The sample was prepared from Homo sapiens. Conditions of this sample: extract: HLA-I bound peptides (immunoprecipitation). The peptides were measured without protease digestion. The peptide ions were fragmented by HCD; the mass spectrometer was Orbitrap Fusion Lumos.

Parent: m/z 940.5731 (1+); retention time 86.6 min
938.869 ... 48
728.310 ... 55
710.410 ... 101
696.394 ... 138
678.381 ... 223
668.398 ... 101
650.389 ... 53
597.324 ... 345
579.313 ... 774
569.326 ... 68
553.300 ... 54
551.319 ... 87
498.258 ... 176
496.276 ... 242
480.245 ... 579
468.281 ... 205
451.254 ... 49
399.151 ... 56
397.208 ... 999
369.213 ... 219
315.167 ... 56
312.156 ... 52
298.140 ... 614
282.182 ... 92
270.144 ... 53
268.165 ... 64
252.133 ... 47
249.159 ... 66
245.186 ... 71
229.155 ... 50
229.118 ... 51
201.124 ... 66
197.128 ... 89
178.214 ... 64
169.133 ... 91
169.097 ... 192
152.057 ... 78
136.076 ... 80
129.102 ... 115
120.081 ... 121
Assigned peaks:
m/z 245.186: y2 +IL
m/z 197.128: b2 +VP
m/z 268.165: b3 +A
m/z 397.208: b4 +E
m/z 496.276: b5 +V
m/z 597.324: b6 +T
m/z 696.394: b7 +V
m/z 579.313: b6-H2O
m/z 678.381: b7-H2O
m/z 169.133: a2
m/z 369.213: a4
m/z 468.281: a5
m/z 569.326: a6
m/z 668.398: a7
m/z 169.097: PA internal
m/z 201.124: VT internal
m/z 229.118: EV internal
m/z 298.140: PAE internal
m/z 498.258: PAEVT internal
Likeliest peptide: VPAEVTVIL [99%]
PTMs: none; Formula: C44H77N9O13; Monoisotopic mass: 939.5641 Da; Share of listed intensity explained: 71%; Cleavages seen: 6 of 8; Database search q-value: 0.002; Source protein: Enolase-phosphatase E1 (ENOPH1, Q9UHY7); Protein positions: 6-14